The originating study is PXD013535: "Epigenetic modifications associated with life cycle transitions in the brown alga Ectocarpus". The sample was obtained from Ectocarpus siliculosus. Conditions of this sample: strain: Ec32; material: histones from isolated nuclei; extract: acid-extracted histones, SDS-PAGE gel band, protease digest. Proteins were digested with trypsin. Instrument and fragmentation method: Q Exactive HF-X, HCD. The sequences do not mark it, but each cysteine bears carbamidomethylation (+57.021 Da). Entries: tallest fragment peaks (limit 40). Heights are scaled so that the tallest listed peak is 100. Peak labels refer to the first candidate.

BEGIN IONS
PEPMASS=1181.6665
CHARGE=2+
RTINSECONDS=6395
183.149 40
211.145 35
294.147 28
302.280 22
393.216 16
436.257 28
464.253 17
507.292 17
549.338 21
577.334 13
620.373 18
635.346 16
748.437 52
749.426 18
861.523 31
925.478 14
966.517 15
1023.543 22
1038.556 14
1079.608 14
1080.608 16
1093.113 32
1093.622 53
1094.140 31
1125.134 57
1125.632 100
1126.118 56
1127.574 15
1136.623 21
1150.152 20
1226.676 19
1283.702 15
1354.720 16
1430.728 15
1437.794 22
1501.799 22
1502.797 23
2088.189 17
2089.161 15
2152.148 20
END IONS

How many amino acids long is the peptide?
22 residues long.

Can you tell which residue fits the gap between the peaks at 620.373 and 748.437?
A gap of 128.064 fits glutamine (Q), residue mass 128.059.

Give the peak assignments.
183.149 (a2) | 211.145 (b2) | 294.147 (y2) | 393.216 (y3) | 436.257 (b5) | 464.253 (y4) | 507.292 (internal PPAGLA) | 549.338 (b6) | 577.334 (y5) | 620.373 (b7) | 748.437 (b8) | 861.523 (b9) | 966.517 (y8) | 1023.543 (y9) | 1079.608 (b11) | 1080.608 (b11 iso1) | 1093.113 (y21-CH4SO^2) | 1093.622 (y21-CH4SO^2 iso1) | 1125.134 (y21^2) | 1125.632 (y21^2 iso1) | 1136.623 (y10) | 1226.676 (b12) | 1283.702 (y11) | 1354.720 (y12) | 1501.799 (y13) | 1502.797 (y13 iso1) | 2088.189 (y20-CH4SO) | 2152.148 (y20)

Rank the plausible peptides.
  IPPAGLAQIFAFIGFLELAVM(+15.99)K (0.99)

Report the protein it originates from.
Light harvesting complex protein (LHCP48, D8LNK6), residues 123 to 144; number of other genes with the same peptide: 13.

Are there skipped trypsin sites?
It has none.

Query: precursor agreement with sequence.
By calculation the m/z is 1181.6658, which means an error of +0.6 ppm.